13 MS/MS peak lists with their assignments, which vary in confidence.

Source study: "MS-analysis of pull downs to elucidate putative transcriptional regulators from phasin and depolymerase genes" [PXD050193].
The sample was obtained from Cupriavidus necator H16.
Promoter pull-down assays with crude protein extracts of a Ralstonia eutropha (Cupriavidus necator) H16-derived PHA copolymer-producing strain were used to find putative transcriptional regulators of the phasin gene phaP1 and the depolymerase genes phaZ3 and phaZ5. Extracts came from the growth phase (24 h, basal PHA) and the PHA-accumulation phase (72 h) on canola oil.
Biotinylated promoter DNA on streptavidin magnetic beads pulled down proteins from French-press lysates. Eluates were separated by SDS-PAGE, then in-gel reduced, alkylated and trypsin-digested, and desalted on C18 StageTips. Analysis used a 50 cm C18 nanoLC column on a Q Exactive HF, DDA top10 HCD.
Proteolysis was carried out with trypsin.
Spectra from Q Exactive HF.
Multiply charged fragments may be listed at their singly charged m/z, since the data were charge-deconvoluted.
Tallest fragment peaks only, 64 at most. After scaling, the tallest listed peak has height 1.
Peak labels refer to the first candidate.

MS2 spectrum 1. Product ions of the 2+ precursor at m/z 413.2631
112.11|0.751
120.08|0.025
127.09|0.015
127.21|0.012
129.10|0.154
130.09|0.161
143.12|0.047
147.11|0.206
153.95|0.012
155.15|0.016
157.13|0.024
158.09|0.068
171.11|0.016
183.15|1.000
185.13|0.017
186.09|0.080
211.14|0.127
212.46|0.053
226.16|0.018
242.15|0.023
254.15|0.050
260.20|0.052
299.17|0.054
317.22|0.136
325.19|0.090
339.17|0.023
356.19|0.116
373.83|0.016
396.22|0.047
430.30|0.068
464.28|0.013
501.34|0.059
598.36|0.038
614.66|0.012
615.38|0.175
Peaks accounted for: 147.11 [y1]; 260.20 [y2]; 317.22 [y3]; 430.30 [y4]; 501.34 [y5]; 615.38 [y6]; 211.14 [b2]; 325.19 [b3]; 396.22 [b4]; 129.10 [y1-H2O]; 130.09 [y1-NH3]; 598.36 [y6-NH3]; 183.15 [a2]; 143.12 [LG-CO internal]; 157.13 [AL-CO internal]; 158.09 [NA-CO internal]; 171.11 [LG internal]; 185.13 [AL internal]; 186.09 [NA internal]; 242.15 [ALG internal]; 299.17 [LNA internal]; 356.19 [NALG internal]
Candidates: {"[Delta:H(2)C(2)]-ALNALGIK": 0.85}
Backbone bonds with an ion: 6 of 7

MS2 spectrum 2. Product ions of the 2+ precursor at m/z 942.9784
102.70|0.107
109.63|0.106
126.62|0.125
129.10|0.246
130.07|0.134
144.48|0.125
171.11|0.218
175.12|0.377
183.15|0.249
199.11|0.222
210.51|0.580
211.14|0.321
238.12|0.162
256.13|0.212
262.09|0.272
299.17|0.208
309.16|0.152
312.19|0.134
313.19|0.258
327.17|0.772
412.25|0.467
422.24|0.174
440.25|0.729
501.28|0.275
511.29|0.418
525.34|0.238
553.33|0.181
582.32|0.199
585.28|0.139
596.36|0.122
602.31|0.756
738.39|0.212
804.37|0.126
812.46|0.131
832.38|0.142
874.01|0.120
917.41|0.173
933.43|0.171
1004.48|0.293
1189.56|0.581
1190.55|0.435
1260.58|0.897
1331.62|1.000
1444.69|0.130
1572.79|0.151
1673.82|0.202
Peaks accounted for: 175.12 [y1]; 602.31 [y5]; 933.43 [y8]; 1004.48 [y9]; 1189.56 [y11]; 1260.58 [y12]; 1331.62 [y13]; 1572.79 [y16]; 1673.82 [y17]; 211.14 [b2]; 312.19 [b3]; 440.25 [b5]; 553.33 [b6]; 585.28 [y5-NH3]; 422.24 [b5-H2O]; 183.15 [a2]; 412.25 [a5]; 525.34 [a6]; 171.11 [PT-CO internal]; 199.11 [PT internal]; 238.12 [PTG-H2O internal]; 256.13 [PTG internal]; 313.19 [GALA internal]; 327.17 [PTGA internal]; 511.29 [PTGALA internal]
Candidates: {"IPTGALAAGQATTEPWSGR via the M+1 peak": 0.90}
Backbone bonds with an ion: 10 of 18

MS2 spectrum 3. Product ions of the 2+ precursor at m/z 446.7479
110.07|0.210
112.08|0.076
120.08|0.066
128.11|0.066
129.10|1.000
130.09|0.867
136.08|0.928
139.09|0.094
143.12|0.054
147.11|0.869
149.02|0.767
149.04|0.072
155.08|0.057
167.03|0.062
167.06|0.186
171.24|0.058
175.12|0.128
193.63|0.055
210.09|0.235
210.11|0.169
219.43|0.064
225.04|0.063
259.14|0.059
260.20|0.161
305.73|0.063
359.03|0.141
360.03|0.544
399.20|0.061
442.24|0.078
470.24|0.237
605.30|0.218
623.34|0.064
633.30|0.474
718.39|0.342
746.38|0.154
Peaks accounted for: 147.11 [y1]; 260.20 [y2]; 623.34 [y5]; 399.20 [b3]; 470.24 [b4]; 633.30 [b5]; 746.38 [b6]; 129.10 [y1-H2O]; 130.09 [y1-NH3]; 442.24 [a4]; 605.30 [a5]; 718.39 [a6]; 136.08 [Imm-Y]
Candidates: {"[Acetyl]-RAEAYLK": 0.80}

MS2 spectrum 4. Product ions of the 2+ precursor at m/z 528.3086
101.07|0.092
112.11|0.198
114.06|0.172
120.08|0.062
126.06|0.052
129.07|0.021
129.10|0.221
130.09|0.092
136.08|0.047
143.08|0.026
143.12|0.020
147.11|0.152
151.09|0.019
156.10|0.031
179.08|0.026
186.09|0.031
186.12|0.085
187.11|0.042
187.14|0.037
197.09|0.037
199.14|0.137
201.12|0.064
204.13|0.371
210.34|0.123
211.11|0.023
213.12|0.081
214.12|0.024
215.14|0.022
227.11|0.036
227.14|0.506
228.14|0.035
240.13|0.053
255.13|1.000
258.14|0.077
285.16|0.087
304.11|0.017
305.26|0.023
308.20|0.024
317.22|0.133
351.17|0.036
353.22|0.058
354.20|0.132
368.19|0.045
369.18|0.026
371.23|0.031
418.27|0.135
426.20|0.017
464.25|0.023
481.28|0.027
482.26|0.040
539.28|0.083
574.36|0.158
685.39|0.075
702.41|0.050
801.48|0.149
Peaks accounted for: 147.11 [y1]; 204.13 [y2]; 317.22 [y3]; 418.27 [y4]; 574.36 [y6]; 702.41 [y7]; 801.48 [y8]; 255.13 [b2]; 354.20 [b3]; 482.26 [b4]; 539.28 [b5]; 129.10 [y1-H2O]; 130.09 [y1-NH3]; 186.12 [y2-H2O]; 187.11 [y2-NH3]; 685.39 [y7-NH3]; 464.25 [b4-H2O]; 112.11 [a1]; 227.14 [a2]; 186.09 [QG internal]; 187.14 [TI-CO internal]; 201.12 [VT internal]; 215.14 [TI internal]; 240.13 [GVT-H2O internal]; 258.14 [GVT internal]; 285.16 [VQG internal]; 371.23 [GVTI internal]; 101.07 [Imm-Q]
Candidates: {"[Delta:H(2)C(2)]-IDVQGVTIGK": 0.90}
Backbone bonds with an ion: 8 of 9

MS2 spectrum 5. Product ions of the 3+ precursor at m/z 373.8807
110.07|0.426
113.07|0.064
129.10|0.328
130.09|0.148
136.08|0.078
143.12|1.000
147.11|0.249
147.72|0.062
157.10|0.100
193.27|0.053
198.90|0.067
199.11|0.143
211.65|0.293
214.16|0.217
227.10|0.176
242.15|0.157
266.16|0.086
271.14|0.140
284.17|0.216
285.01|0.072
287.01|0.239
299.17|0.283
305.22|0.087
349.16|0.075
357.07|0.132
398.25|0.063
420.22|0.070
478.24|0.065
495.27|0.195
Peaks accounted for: 147.11 [y1]; 284.17 [y2]; 495.27 [y4]; 242.15 [b2]; 299.17 [b3]; 398.25 [b4]; 129.10 [y1-H2O]; 130.09 [y1-NH3]; 266.16 [y2-H2O]; 478.24 [y4-NH3]; 143.12 [a1]; 214.16 [a2]; 157.10 [GV internal]; 271.14 [GVN internal]; 349.16 [PNH internal]; 110.07 [Imm-H]
Candidates: {"[Carbamidomethyl]-IAGVNIPNHK": 0.70}

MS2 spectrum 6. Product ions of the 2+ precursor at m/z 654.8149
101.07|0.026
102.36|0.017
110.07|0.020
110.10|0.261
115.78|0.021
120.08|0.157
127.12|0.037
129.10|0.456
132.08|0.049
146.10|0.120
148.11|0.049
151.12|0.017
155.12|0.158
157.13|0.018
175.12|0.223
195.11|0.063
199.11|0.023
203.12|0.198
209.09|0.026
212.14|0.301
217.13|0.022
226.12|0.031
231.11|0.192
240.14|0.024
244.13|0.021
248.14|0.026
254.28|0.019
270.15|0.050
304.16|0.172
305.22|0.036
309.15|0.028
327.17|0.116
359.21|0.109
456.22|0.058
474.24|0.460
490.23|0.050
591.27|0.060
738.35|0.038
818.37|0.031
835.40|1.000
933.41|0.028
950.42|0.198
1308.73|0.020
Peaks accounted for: 175.12 [y1]; 304.16 [y2]; 490.23 [y4]; 591.27 [y5]; 738.35 [y6]; 835.40 [y7]; 950.42 [y8]; 231.11 [b2]; 359.21 [b3]; 474.24 [b4]; 818.37 [y7-NH3]; 456.22 [b4-H2O]; 146.10 [a1]; 203.12 [a2]; 244.13 [KD internal]; 120.08 [Imm-F]
Candidates: {"[Delta:H(2)C(2)]-FGKDPFTGEER": 0.90}
Backbone bonds with an ion: 8 of 10

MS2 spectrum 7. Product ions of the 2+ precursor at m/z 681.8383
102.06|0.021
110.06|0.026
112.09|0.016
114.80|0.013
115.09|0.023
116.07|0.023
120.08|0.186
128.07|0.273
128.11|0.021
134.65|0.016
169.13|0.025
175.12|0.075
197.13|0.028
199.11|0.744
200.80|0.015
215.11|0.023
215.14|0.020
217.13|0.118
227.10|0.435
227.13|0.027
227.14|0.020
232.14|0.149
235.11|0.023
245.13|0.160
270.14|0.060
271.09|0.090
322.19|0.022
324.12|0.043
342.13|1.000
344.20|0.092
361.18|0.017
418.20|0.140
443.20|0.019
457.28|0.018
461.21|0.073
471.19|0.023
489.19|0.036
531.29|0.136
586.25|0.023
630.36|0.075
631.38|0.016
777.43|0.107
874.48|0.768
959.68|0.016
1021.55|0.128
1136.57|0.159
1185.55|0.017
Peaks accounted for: 175.12 [y1]; 232.14 [y2]; 361.18 [y3]; 418.20 [y4]; 531.29 [y5]; 630.36 [y6]; 777.43 [y7]; 874.48 [y8]; 1021.55 [y9]; 1136.57 [y10]; 227.10 [b2]; 342.13 [b3]; 489.19 [b4]; 586.25 [b5]; 215.11 [y2-NH3]; 324.12 [b3-H2O]; 471.19 [b4-H2O]; 199.11 [a2]; 217.13 [FP-CO internal]; 245.13 [FP internal]; 344.20 [PFV internal]; 457.28 [PFVL internal]; 102.06 [Imm-E]; 112.09 [Imm-R-NH3]; 120.08 [Imm-F]
Candidates: {"[Delta:H(2)C(2)]-AEDFPFVLGEGR": 0.75}

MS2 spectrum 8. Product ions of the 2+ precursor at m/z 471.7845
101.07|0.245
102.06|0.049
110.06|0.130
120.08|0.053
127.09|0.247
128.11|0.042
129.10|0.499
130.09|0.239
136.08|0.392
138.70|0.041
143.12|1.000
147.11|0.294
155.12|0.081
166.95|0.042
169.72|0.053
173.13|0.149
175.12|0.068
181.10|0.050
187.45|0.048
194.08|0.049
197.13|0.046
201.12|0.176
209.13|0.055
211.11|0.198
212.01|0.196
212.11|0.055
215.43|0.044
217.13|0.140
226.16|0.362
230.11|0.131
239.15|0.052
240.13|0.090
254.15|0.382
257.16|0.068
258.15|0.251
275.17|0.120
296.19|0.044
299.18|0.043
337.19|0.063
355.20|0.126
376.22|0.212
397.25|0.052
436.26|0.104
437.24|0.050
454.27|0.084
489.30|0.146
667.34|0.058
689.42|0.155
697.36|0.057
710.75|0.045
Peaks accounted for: 147.11 [y1]; 275.17 [y2]; 376.22 [y3]; 489.30 [y4]; 689.42 [y6]; 254.15 [b2]; 355.20 [b3]; 454.27 [b4]; 129.10 [y1-H2O]; 130.09 [y1-NH3]; 257.16 [y2-H2O]; 258.15 [y2-NH3]; 337.19 [b3-H2O]; 436.26 [b4-H2O]; 437.24 [b4-NH3]; 226.16 [a2]; 101.07 [Imm-Q]
Candidates: {"[Delta:H(2)C(2)]-VQTVLTQK": 0.90}
Backbone bonds with an ion: 6 of 7

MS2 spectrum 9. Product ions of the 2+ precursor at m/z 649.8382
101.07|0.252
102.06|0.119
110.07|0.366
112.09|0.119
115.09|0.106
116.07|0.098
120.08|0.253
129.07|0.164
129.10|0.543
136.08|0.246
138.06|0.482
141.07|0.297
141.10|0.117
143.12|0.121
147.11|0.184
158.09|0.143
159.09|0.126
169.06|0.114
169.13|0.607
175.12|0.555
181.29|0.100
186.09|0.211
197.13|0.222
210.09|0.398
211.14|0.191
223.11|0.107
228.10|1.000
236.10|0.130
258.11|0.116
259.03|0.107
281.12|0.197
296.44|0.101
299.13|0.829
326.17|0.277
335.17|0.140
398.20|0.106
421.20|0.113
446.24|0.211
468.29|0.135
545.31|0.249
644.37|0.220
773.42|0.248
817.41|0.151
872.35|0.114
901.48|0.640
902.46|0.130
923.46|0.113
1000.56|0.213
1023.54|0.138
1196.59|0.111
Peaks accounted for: 175.12 [y1]; 446.24 [y4]; 545.31 [y5]; 644.37 [y6]; 773.42 [y7]; 901.48 [y8]; 228.10 [b2]; 299.13 [b3]; 398.20 [b4]; 158.09 [y1-NH3]; 210.09 [b2-H2O]; 281.12 [b3-H2O]; 186.09 [NA internal]; 258.11 [QE internal]; 101.07 [Imm-Q]; 102.06 [Imm-E]; 112.09 [Imm-R-NH3]
Candidates: {"[Acetyl]-ANAVQEVVEAAR": 0.80}

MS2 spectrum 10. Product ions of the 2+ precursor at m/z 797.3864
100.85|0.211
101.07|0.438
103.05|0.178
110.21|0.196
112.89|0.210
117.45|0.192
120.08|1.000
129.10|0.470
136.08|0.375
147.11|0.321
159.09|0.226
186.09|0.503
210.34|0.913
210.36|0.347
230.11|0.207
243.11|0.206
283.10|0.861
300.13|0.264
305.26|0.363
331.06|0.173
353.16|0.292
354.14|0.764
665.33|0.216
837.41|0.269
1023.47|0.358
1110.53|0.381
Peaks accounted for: 147.11 [y1]; 665.33 [y7]; 837.41 [y9]; 1110.53 [y11]; 186.09 [b2]; 300.13 [b3]; 129.10 [y1-H2O]; 283.10 [b3-NH3]; 353.16 [b4-H2O]; 354.14 [b4-NH3]; 101.07 [a1]; 230.11 [TAG internal]; 243.11 [GNA internal]; 120.08 [Imm-F]; 159.09 [Imm-W]
Candidates: {"QGNALSWATAGGQ[Deamidated]GFK": 0.80}

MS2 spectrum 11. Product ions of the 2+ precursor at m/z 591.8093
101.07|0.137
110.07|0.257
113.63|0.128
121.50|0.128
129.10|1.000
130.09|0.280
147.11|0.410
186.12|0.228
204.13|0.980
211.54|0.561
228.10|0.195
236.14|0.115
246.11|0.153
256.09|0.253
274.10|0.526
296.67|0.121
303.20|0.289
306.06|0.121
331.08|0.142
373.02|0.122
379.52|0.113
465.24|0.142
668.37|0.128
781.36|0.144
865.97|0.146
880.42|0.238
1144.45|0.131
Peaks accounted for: 147.11 [y1]; 204.13 [y2]; 303.20 [y3]; 668.37 [y6]; 274.10 [b3]; 880.42 [b8]; 129.10 [y1-H2O]; 130.09 [y1-NH3]; 186.12 [y2-H2O]; 256.09 [b3-H2O]; 246.11 [a3]; 101.07 [Imm-Q]; 110.07 [Imm-H]
Candidates: {"N[Deamidated]GTLQHEVVGK": 0.95}
Backbone bonds with an ion: 5 of 10

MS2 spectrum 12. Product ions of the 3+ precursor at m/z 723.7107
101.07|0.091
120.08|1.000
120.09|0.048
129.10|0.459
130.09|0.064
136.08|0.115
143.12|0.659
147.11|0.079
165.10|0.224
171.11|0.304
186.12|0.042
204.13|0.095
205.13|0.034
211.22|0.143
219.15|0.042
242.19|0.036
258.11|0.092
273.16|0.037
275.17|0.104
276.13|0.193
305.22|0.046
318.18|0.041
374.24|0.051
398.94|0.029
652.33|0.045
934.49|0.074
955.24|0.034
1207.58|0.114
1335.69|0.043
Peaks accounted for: 147.11 [y1]; 204.13 [y2]; 275.17 [y3]; 374.24 [y4]; 652.33 [y6]; 934.49 [y9]; 1335.69 [y13]; 171.11 [b2]; 318.18 [b3]; 129.10 [y1-H2O]; 130.09 [y1-NH3]; 186.12 [y2-H2O]; 143.12 [a2]; 242.19 [IK internal]; 276.13 [FQ internal]; 101.07 [Imm-Q]; 120.08 [Imm-F]; 136.08 [Imm-Y]
Candidates: {"AVFQSTSIKN[Deamidated]GTPGKYDVAGK": 0.90}
Backbone bonds with an ion: 9 of 20

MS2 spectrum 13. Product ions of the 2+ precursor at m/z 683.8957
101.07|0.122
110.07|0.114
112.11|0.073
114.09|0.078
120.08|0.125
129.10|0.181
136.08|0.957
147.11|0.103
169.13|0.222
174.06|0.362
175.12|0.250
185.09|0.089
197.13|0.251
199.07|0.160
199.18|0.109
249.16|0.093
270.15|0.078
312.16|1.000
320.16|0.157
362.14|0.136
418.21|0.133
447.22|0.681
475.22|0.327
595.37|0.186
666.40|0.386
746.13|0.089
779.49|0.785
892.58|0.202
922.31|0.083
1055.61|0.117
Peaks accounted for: 175.12 [y1]; 595.37 [y5]; 666.40 [y6]; 779.49 [y7]; 892.58 [y8]; 197.13 [b2]; 312.16 [b3]; 475.22 [b4]; 112.11 [a1]; 169.13 [a2]; 447.22 [a4]; 110.07 [Imm-H]; 136.08 [Imm-Y]
Candidates: {"[Delta:H(2)C(2)]-LGDYILAGHLLR": 0.80}